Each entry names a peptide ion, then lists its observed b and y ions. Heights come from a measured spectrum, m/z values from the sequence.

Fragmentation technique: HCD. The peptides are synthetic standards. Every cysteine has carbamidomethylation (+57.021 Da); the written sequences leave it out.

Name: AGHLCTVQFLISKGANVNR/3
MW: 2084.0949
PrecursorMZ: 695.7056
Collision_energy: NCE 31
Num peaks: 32
175.119 14 y1
266.125 54 b3
289.162 4 y2
370.181 4 b7(2+)
379.209 17 b4
379.717 13 y7(2+)
423.233 24 y8(2+)
434.211 17 b8(2+)
479.775 21 y9(2+)
502.273 4 y4
507.745 21 b9(2+)
536.317 5 y10(2+)
539.240 5 b5
564.287 5 b10(2+)
573.310 14 y5
609.851 4 y11(2+)
630.332 90 y6
640.287 8 b6
739.356 16 b7
756.903 5 b14(2+)
758.427 27 y7
773.939 17 y14(2+)
845.459 100 y8
853.954 61 y15(2+)
867.414 35 b8
910.496 46 y16(2+)
958.543 47 y9
1014.483 37 b9
1071.627 15 y10
1127.567 31 b10
1218.695 6 y11
1240.651 5 b11

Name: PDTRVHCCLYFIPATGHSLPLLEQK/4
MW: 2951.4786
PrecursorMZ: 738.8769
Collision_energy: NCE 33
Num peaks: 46
147.113 25 y1
213.087 10 b2
259.153 5 y4(2+)
275.171 30 y2
314.135 2 b3
353.685 13 b6(2+)
364.221 3 y6(2+)
404.214 16 y3
433.701 26 b7(2+)
470.236 7 b4
513.716 87 b8(2+)
517.298 14 y4
532.809 15 y9(2+)
561.319 7 y10(2+)
569.304 7 b5
570.258 86 b9(2+)
611.843 6 y11(2+)
651.790 100 b10(2+)
675.986 7 b17(3+)
695.888 98 y13(2+)
704.996 11 b18(3+)
706.363 38 b6
725.324 90 b11(2+)
727.435 71 y6
742.691 7 b19(3+)
752.430 12 y14(2+)
781.866 40 b12(2+)
812.737 3 b21(3+)
825.964 8 y15(2+)
840.519 14 y7
866.394 6 b7
907.496 9 y16(2+)
927.551 28 y8
944.945 5 b16(2+)
952.483 4 y24(3+)
1064.610 6 y9
1113.533 5 b19(2+)
1121.631 6 y10
1139.508 4 b9
1218.601 4 b21(2+)
1222.679 3 y11
1293.716 3 y12
1302.572 5 b10
1390.769 21 y13
1449.640 4 b11
1562.724 8 b12

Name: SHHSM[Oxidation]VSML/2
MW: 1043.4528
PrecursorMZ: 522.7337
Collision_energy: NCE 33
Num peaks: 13
132.102 63 y1
225.098 66 b2
263.142 39 y2
298.616 28 b5(2+)
348.150 32 b6(2+)
362.157 34 b3
391.666 100 b7(2+)
449.189 41 b4
457.186 17 b8(2+)
596.225 49 b5
695.293 38 b6
782.325 38 b7
913.365 21 b8

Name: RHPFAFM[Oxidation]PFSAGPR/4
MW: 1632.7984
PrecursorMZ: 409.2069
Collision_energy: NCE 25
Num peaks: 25
147.587 1 b2(2+)
165.100 1 y3(2+)
175.119 3 y1
244.135 1 y5(2+)
252.803 1 b6(3+)
269.648 5 b4(2+)
272.172 2 y2
294.167 13 b2
301.815 23 b7(3+)
305.166 15 b5(2+)
329.193 10 y3
334.166 1 b8(3+)
366.195 3 y7(2+)
378.701 64 b6(2+)
400.230 25 y4
412.199 2 b10(3+)
452.218 81 b7(2+)
487.262 100 y5
500.745 1 b8(2+)
538.288 3 b4
609.326 15 b5
634.331 5 y6
731.383 6 y7
756.394 13 b6
903.429 2 b7

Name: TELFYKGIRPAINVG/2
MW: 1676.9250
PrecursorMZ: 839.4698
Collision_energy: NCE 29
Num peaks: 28
175.108 3 y2
231.098 72 b2
289.151 4 y3
344.182 73 b3
491.250 25 b4
512.817 4 y10(2+)
554.811 2 b9(2+)
570.325 11 y6
594.348 8 y11(2+)
638.856 4 b11(2+)
654.313 8 b5
667.883 20 y12(2+)
695.398 11 b12(2+)
724.425 37 y13(2+)
726.426 25 y7
752.420 49 b13(2+)
788.946 5 y14(2+)
801.954 25 b14(2+)
896.531 100 y9
952.514 6 b8
1024.626 63 y10
1108.615 16 b9
1187.690 63 y11
1276.705 3 b11
1334.758 31 y12
1389.789 7 b12
1447.842 7 y13
1503.832 4 b13

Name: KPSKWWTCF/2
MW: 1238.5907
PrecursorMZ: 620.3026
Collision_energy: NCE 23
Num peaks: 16
166.086 25 y1
226.155 21 b2
326.117 61 y2
427.165 25 y3
441.282 13 b4
537.763 79 b8(2+)
556.255 51 y8(2+)
613.244 11 y4
627.361 15 b5
799.323 14 y5
813.441 30 b6
914.488 45 b7
927.418 9 y6
1014.450 27 y7
1074.519 10 b8
1111.503 100 y8